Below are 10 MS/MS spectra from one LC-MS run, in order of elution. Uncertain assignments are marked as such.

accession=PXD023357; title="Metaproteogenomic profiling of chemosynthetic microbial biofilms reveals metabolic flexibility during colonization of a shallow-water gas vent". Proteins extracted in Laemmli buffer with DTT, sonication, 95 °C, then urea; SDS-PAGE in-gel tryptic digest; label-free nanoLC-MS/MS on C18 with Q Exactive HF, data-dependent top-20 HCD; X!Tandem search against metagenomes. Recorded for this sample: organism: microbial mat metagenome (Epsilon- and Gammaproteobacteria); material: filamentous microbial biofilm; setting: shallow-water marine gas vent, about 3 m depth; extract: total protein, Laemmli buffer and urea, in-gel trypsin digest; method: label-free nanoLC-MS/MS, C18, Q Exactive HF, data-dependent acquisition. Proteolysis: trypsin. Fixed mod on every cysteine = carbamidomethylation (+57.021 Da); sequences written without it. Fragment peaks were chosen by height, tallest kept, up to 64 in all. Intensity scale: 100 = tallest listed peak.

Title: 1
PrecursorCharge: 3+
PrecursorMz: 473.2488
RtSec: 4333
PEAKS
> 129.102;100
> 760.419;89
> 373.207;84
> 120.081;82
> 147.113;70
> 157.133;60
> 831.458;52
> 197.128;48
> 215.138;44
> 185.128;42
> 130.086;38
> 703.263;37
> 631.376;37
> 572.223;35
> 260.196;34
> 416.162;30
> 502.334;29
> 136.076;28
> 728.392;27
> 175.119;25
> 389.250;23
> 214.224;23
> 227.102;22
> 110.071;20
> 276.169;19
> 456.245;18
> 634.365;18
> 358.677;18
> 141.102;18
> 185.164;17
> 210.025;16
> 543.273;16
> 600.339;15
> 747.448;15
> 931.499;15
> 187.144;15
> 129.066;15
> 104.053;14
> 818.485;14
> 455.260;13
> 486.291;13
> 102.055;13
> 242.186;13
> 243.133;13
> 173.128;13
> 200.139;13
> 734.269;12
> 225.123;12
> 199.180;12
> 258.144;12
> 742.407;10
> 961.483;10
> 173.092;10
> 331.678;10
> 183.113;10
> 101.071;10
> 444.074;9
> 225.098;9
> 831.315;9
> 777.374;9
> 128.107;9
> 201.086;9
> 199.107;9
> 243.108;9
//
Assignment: LKGES(+27.99)FGANLPEK
Chance of being right: 45%
Other candidates: (+27.99)-LKGESFGANLPEK, probability 35%
Too few site-determining ions to place the modification firmly.
Matched peaks for the leading candidate:
147.11: y1
373.21: y3
486.29: y4
600.34: y5
728.39: y7
242.19: b2
543.27: b5
129.10: y1-H2O
130.09: y1-NH3
258.14: y2-H2O
141.10: b3-H2O++
243.11: int(GAN)
102.06: immonium E
120.08: immonium F

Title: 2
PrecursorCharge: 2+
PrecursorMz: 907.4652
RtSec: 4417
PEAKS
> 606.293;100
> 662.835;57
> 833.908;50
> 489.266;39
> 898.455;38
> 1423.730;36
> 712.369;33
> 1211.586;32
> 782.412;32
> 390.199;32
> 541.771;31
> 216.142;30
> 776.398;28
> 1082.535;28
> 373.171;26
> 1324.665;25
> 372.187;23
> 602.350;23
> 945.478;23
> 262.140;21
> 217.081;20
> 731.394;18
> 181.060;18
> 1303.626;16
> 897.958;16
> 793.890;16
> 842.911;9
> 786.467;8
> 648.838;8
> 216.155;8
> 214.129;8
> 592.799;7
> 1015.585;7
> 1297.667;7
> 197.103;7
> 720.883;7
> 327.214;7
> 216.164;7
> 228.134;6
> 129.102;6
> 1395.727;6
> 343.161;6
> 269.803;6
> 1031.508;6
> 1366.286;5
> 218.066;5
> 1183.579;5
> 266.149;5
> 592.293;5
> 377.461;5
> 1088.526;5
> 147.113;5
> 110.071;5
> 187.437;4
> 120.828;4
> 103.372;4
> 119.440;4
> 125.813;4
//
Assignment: GRLPSAAEYHEIVQDK picked at isotope +1
Chance of being right: 99%
Other candidates: n/a
Matched peaks:
147.11: y1
262.14: y2
390.20: y3
489.27: y4
602.35: y5
731.39: y6
1031.51: y8
214.13: b2
327.21: b3
782.41: b8
945.48: b9
1082.54: b10
541.77: b10++
1211.59: b11
606.29: b11++
1324.67: b12
662.84: b12++
1423.73: b13
712.37: b13++
776.40: b14++
833.91: b15++
129.10: y1-H2O
372.19: y3-H2O
373.17: y3-NH3
197.10: b2-NH3
1183.58: a11
1395.73: a13
897.96: precursor-H2O++
898.46: precursor-NH3++
228.13: int(VQ)
343.16: int(VQD)
110.07: immonium H

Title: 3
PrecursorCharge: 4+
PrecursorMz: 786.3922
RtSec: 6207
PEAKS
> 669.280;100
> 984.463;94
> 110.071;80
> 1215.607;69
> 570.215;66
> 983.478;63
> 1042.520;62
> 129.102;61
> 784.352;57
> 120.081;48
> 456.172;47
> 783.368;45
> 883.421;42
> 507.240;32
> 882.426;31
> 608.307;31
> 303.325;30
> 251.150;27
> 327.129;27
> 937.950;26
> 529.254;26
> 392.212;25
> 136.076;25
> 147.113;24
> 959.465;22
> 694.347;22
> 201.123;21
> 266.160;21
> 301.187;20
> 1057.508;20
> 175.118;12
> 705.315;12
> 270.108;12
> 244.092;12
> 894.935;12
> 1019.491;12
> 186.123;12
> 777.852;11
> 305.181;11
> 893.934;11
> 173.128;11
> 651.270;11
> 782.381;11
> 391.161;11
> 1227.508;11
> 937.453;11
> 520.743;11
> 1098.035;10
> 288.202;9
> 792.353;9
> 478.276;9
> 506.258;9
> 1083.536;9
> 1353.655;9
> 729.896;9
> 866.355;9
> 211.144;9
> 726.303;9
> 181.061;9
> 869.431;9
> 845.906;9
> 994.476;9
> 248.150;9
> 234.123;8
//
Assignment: HKAEGDKYKPLSFGMVHPVSTHNYELR picked at isotope +2
Chance of being right: 90%
Other candidates: n/a
Matched peaks:
175.12: y1
288.20: y2
694.35: y5
1019.49: y8
1215.61: y10
608.31: y10++
893.93: y15++
937.45: y16++
1042.52: y18++
266.16: b2
248.15: b2-H2O
1353.66: b24-H2O++
110.07: immonium H
120.08: immonium F
136.08: immonium Y
937.95: y16++ 13C

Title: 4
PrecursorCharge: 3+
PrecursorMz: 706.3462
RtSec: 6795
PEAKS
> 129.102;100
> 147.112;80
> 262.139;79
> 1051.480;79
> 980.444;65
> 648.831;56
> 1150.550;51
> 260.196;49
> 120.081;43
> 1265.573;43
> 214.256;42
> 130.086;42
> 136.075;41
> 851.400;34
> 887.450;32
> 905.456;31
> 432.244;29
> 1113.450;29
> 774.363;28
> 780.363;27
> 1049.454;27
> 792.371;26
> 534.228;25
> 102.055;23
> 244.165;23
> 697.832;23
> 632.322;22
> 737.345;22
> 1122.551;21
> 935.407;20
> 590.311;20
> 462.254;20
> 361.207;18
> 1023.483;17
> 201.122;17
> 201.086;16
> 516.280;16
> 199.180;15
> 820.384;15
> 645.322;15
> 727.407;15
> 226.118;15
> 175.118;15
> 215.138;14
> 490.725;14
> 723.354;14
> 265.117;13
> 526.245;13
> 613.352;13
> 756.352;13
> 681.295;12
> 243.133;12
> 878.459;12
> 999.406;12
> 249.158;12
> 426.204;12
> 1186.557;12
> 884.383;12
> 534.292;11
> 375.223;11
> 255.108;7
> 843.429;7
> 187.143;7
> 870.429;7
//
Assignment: EYKLKELVDDMM(+31.99)QSDLK
Chance of being right: 55%
Other candidates: EYKLKELVDDM(+31.99)MQSDLK, probability 30%
Too few site-determining ions to place the modification firmly.
Matched peaks for the leading candidate:
147.11: y1
260.20: y2
375.22: y3
462.25: y4
590.31: y5
884.38: y7
999.41: y8
792.37: y13++
534.29: b4
129.10: y1-H2O
130.09: y1-NH3
516.28: b4-H2O
102.06: a1
265.12: a2
136.08: immonium Y

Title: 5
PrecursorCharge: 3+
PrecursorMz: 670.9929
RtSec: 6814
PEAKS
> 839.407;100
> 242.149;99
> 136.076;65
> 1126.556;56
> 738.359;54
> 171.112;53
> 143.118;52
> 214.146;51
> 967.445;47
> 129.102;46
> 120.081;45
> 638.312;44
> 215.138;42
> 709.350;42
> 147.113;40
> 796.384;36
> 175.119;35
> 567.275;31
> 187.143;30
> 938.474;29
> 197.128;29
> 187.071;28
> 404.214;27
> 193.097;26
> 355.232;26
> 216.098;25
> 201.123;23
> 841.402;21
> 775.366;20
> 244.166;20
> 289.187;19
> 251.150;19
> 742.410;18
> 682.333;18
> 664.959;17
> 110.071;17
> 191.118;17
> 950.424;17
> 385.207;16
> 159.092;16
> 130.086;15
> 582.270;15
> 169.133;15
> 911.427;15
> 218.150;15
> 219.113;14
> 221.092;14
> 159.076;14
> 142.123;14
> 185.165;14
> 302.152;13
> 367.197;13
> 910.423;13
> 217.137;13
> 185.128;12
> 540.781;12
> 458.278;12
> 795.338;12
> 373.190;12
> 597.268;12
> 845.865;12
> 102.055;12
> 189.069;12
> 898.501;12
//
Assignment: GLALMGVGESQGNSAAYDAAK picked at isotope +1
Chance of being right: 99%
Other candidates: n/a
Matched peaks:
147.11: y1
218.15: y2
289.19: y3
404.21: y4
567.28: y5
638.31: y6
709.35: y7
796.38: y8
910.42: y9
967.45: y10
171.11: b2
242.15: b3
355.23: b4
129.10: y1-H2O
130.09: y1-NH3
201.12: y2-NH3
950.42: y10-NH3
911.43: y19-H2O++
143.12: a2
302.15: int(LMG)
373.19: int(ALMG)
102.06: immonium E
136.08: immonium Y

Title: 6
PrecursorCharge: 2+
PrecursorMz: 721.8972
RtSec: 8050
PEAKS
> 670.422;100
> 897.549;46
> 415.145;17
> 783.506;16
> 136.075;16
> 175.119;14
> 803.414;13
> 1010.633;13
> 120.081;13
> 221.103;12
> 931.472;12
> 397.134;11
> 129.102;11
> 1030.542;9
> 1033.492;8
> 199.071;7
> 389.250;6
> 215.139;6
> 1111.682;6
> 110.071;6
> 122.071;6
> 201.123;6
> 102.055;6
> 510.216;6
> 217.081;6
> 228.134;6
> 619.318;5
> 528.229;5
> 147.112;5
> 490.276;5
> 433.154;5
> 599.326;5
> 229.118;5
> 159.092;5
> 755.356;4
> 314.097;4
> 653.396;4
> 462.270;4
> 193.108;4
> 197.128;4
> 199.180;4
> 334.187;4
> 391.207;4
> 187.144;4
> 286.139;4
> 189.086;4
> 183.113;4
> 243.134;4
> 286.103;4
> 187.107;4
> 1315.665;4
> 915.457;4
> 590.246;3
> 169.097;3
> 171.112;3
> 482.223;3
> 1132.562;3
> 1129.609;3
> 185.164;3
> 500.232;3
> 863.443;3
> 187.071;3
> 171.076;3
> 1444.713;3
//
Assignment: no reliable match

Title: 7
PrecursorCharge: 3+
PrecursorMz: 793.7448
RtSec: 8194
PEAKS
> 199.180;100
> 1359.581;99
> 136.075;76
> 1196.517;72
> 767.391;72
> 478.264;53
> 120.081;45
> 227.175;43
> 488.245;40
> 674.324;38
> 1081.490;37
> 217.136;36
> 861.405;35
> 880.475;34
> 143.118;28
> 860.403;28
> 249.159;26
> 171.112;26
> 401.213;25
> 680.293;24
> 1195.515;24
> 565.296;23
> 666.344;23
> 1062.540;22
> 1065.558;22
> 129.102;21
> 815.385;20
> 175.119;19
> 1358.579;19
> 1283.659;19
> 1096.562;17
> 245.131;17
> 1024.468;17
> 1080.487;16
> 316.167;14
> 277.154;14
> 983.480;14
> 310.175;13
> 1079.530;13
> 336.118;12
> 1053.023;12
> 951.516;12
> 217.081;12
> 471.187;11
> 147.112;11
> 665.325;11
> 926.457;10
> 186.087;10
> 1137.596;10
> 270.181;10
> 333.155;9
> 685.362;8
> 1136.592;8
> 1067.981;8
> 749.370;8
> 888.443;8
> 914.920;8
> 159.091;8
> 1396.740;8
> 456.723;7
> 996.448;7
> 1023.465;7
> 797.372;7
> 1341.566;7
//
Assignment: GIVN(+0.98)GATSNPAIFANAITTSPAYK
Chance of being right: 75%
Other candidates: GIVNGATSN(+0.98)PAIFANAITTSPAYK, probability 15%
Too few site-determining ions to place the modification firmly.
Matched peaks for the leading candidate:
147.11: y1
310.18: y2
478.26: y4
565.30: y5
666.34: y6
767.39: y7
880.48: y8
951.52: y9
1065.56: y10
1136.59: y11
1283.66: y12
1396.74: y13
171.11: b2
270.18: b3
815.39: b9
983.48: b11
1096.56: b12
129.10: y1-H2O
797.37: b9-H2O
1079.53: b12-NH3
143.12: a2
333.16: int(FAN)
120.08: immonium F
136.08: immonium Y
1137.60: y11 13C

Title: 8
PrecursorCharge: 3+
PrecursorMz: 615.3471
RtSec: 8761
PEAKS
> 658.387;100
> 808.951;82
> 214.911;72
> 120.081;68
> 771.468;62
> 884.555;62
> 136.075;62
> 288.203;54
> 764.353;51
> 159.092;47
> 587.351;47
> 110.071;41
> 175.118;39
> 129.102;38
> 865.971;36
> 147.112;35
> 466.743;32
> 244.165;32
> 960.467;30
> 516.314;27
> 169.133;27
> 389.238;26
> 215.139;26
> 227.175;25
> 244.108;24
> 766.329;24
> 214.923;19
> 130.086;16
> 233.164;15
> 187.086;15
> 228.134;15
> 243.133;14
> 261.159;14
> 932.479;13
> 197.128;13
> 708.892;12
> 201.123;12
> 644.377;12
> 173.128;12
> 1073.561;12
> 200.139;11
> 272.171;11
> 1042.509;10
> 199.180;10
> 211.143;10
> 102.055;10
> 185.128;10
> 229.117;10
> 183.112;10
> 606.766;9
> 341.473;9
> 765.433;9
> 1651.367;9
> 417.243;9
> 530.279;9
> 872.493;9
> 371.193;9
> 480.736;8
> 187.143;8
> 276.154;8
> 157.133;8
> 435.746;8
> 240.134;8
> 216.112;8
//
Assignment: INSLEGQPVILAAVELR plus a sodium ion in place of a proton (+21.982 Da), site not determined
Chance of being right: 90%
Other candidates: n/a
Matched peaks:
175.12: y1
288.20: y2
417.24: y3
516.31: y4
587.35: y5
658.39: y6
771.47: y7
884.56: y8
708.89: y13++
765.43: y14++
808.95: y15++
865.97: y16++
228.13: b2
764.35: b7
960.47: b9
1073.56: b10
200.14: a2
932.48: a9
157.13: int(LA-CO)
169.13: int(PV-CO)
173.13: int(SL-CO)
183.11: int(SL-H2O)
185.13: int(LA)
197.13: int(PV)
199.18: int(IL-CO)
201.12: int(SL)
215.14: int(EL-CO)
227.18: int(IL)
229.12: int(VE)
243.13: int(EL)
371.19: int(AAVE)
102.06: immonium E

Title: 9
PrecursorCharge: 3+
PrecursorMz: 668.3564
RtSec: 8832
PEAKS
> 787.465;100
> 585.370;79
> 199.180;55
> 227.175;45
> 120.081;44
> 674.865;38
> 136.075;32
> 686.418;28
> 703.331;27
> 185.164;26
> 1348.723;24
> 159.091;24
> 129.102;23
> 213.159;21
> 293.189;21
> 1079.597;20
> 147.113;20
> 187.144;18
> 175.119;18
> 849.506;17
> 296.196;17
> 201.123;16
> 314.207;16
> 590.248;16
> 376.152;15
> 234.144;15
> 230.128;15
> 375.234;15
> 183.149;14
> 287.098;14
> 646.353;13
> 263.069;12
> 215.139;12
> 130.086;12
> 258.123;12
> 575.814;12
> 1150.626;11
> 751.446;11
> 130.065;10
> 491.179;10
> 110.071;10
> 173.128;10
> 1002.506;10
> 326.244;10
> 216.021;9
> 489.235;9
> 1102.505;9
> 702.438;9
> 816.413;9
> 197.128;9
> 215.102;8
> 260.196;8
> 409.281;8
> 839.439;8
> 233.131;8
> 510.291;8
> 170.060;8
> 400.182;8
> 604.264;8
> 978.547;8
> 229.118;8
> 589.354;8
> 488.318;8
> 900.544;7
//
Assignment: VDIDM(+15.99)IIGNDITTPISIR picked at isotope +1
Chance of being right: 99%
Other candidates: n/a
Matched peaks:
175.12: y1
375.23: y3
488.32: y4
585.37: y5
293.19: y5++
686.42: y6
787.47: y7
900.54: y8
215.10: b2
590.25: b5
703.33: b6
816.41: b7
1102.51: b10
287.10: int(GND)
296.20: int(ISI-H2O)
314.21: int(ISI)
376.15: int(IDM(+15.99))
400.18: int(IGND)
489.24: int(IDM(+15.99)I)
491.18: int(DIDM(+15.99))

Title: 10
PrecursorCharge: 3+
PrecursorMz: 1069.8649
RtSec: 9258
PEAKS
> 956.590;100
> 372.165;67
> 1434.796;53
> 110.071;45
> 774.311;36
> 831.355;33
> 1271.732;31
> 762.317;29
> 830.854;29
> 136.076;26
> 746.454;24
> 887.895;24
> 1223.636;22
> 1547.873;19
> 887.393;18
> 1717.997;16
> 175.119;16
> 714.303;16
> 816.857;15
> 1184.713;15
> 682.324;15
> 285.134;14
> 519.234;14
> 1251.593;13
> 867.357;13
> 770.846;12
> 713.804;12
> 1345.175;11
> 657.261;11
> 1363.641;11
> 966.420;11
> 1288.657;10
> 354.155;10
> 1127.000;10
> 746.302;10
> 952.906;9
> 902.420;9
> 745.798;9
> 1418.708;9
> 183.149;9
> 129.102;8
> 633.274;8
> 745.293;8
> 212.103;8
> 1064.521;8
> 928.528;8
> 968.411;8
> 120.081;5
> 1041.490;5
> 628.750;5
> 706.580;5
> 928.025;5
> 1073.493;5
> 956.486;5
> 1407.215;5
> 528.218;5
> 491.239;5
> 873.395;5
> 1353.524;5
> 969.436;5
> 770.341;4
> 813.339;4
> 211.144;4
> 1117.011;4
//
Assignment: not identified